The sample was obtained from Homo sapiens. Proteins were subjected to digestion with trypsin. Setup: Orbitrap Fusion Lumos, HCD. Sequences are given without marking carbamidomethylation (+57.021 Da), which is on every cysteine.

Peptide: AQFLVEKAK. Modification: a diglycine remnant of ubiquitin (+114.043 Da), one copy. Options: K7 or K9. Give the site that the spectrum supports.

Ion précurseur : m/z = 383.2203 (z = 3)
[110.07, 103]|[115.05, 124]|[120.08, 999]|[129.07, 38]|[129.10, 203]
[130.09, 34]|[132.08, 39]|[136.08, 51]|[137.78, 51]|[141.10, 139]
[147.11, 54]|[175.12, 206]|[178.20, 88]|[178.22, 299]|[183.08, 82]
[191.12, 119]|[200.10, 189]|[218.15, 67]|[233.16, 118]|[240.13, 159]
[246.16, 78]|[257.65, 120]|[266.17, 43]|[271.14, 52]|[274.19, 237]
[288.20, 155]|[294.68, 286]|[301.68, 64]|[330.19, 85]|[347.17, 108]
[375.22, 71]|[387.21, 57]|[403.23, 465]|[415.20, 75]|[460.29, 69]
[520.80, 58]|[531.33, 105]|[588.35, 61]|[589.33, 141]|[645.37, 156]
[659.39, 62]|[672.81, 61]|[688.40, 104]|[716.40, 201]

Result: site K7, AQFLVEK[GG]AK. On the basis of y1 at 147.11 and y2 at 218.15, the site that fits is K7, not K9.

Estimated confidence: confident
Fragment ions:
  147.11 y1
  218.15 y2
  460.29 y3
  589.33 y4
  688.40 y5
  200.10 b2
  347.17 b3
  129.10 y1-H2O
  130.09 y1-NH3
  183.08 b2-NH3
  120.08 imm. F